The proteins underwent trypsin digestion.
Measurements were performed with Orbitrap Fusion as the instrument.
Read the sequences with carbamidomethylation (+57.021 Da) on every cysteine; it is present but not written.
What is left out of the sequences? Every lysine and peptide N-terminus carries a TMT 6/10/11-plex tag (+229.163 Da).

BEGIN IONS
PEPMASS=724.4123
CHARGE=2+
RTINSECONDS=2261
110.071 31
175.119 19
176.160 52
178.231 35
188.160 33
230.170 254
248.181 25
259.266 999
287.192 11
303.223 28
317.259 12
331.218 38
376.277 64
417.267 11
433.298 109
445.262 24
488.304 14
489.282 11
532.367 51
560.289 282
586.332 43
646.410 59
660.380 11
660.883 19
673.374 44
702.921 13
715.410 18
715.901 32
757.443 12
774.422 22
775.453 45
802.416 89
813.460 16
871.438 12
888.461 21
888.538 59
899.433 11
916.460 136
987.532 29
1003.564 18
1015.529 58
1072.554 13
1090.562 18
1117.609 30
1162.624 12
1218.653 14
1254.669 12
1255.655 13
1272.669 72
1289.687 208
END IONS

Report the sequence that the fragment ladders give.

Precursor (2+) at m/z 724.4123: neutral mass 1446.810 Da.

Reading the y ions from the C-terminus, with water plus a proton (19.018) as the start:
y1 376.277: +357.259 = K(+229.16)
y2 433.298: +57.021 = G
y3 532.367: +99.069 = V
y4 646.410: +114.043 = N
y5 775.453: +129.043 = E
y6 888.538: +113.085 = L/I
y7 1003.564: +115.026 = D
y8 1117.609: +114.045 = N
Delta (MH+ - last y): 330.21 = T with the terminal +229.16

b ions, from the N-terminus, starting at a proton (1.007):
b1 331.218: +330.211 = T with the terminal +229.16
b2 445.262: +114.044 = N
b3 560.289: +115.027 = D
b4 673.374: +113.085 = L/I
b5 802.416: +129.042 = E
b6 916.460: +114.044 = N
b7 1015.529: +99.069 = V
b8 1072.554: +57.025 = G
The gap from the last b ion to the whole peptide (MH+, less water) is 357.25, which corresponds to K(+229.16)

Answer: the peptide is TNDIENVGK, with calculated mass 1446.808 Da. Caveat: nothing in these steps tells L from I.

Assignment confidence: very high
Peak assignments:
560.29  b3
230.17  tag ion
916.46  b6
433.30  y2
802.42  b5
376.28  y1
888.54  y6
646.41  y4
1015.53  b7
532.37  y3
775.45  y5
673.37  b4
331.22  b1
715.90  precursor-17^2
1117.61  y8
987.53  a7
303.22  a1
445.26  b2
774.42  a5
888.46  a6
715.41  precursor-18^2
1003.56  y7
1072.55  b8
757.44  y5-18
899.43  b6-17
417.27  a2